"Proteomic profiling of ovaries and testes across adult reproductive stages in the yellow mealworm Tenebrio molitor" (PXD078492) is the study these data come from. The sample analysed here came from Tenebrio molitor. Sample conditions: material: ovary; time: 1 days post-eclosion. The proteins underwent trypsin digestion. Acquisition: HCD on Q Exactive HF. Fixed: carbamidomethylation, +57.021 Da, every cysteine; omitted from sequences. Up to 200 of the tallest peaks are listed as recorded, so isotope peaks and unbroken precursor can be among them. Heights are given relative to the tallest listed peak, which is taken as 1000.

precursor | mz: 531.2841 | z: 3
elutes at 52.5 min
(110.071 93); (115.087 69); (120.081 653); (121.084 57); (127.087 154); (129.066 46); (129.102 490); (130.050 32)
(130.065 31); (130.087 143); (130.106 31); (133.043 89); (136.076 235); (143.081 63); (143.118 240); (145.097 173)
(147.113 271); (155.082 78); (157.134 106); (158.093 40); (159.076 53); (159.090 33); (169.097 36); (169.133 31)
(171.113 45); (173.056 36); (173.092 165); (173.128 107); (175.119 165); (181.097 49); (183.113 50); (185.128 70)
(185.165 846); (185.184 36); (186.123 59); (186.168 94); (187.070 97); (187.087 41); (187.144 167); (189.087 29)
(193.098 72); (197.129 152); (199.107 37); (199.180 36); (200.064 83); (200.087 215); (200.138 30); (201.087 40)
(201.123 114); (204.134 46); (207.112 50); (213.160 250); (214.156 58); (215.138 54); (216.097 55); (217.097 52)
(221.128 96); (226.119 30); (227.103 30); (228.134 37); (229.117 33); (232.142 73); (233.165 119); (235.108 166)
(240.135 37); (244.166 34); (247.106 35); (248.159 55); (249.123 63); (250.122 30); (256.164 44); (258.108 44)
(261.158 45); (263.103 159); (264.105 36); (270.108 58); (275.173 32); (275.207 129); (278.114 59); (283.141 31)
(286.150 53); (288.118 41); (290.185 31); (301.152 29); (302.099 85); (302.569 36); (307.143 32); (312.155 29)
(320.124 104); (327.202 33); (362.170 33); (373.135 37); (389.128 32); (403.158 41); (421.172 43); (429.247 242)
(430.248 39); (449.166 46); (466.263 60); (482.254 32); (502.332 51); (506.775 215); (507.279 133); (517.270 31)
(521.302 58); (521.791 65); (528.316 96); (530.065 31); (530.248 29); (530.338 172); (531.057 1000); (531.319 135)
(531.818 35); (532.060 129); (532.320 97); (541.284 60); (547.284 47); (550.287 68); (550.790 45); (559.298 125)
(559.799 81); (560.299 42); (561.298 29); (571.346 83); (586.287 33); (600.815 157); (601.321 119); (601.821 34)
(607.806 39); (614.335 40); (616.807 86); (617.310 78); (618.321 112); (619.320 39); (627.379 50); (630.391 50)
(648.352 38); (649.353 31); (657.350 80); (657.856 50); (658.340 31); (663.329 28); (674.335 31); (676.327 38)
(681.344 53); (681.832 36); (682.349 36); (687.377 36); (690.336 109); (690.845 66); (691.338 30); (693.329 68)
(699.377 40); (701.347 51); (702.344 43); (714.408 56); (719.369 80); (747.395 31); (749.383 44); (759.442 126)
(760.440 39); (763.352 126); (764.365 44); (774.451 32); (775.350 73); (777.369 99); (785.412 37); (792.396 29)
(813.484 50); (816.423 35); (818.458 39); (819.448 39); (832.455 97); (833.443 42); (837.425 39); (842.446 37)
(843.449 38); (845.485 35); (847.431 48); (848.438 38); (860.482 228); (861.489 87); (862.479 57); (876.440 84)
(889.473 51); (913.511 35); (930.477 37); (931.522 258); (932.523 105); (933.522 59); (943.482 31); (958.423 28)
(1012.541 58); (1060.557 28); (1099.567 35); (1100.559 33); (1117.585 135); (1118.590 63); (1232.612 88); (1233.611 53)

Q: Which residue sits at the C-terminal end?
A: K, lysine.

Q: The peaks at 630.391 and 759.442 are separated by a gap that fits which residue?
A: Spacing 129.051 -> glutamate (E), residue mass 129.043.

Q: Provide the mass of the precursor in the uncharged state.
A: Applying (m/z − 1.00728) × 3 yields 1590.830 Da.

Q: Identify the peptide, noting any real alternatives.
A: VLFDGEATEQNIKK, 99%

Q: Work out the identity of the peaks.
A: a2 185.165, imm. F 120.081, y1-H2O 129.102, y1 147.113, y8 931.522, b2 213.160, y7 860.482, y1-NH3 130.087, y10 1117.585, y2 275.207, y6 759.442, y10^2 559.298, y12^2 690.336, y8+i 932.523, int. FDG 320.124, a2+i 186.168, y11 1232.612, y7+i 861.489, y11^2 616.807, int. DGE 302.099, y10^2+i 559.799, y11^2+i 617.310, y10-H2O^2 550.287, y10+i 1118.590, y8^2 466.263, y8+2i 933.522, imm. F+i 121.084, y12-H2O^2 681.344, y11+i 1233.611, y4 502.332, y5 630.391, int. FDGE 449.166, y10-H2O^2+i 550.790, int. GEA 258.108, y10^2+2i 560.299, y11-H2O^2 607.806, y6+i 760.440, y7-NH3 843.449, int. DGEA 373.135, y12-NH3^2 681.832, y10-H2O 1099.567, y8-H2O 913.511, y9 1060.557

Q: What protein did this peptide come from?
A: Protein disulfide-isomerase (GEV33_011482, A0A8J6HC11), residues 214 to 227.

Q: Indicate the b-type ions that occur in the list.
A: b2.

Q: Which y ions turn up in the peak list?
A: y1, y2, y4, y5, y6, y7, y8, y9, y10, y11 and y12.